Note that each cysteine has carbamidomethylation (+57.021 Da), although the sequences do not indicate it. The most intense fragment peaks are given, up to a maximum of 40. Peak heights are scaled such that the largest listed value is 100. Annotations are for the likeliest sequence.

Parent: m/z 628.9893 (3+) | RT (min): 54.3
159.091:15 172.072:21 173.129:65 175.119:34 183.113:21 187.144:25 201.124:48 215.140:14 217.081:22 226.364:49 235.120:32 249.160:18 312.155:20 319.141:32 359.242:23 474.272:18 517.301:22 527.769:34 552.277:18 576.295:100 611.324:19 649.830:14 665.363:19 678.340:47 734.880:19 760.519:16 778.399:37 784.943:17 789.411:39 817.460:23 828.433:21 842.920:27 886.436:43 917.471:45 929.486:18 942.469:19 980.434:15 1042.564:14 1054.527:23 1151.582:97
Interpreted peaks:
175.119 y1
359.242 y3
474.272 y4
789.411 y7
917.471 y8
1054.527 y9
527.769 y9^2
1151.582 y10
576.295 y10^2
649.830 y11^2
678.340 y12^2
734.880 y13^2
778.399 y14^2
842.920 y15^2
886.436 y16^2
201.124 b2
183.113 b2-H2O
312.155 b3-H2O
173.129 a2
217.081 int. SE
235.120 int. PH
Sequence: LSESLGFPHQSLDDALR
Reliability: high, 99%
PTMs: none
Molecular formula: C82H129N23O28
Mass error: +4.4 ppm
Intensity explained: 67%
Neutral mass: 1883.946 Da

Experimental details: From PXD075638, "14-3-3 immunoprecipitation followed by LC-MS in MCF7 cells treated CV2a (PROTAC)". This sample is of Homo sapiens origin. The sample: strain: MCF7; material: cells; extract: pan-14-3-3 immunoprecipitation. The digesting enzyme was trypsin. How were the spectra acquired? On Orbitrap Exploris 480, using HCD.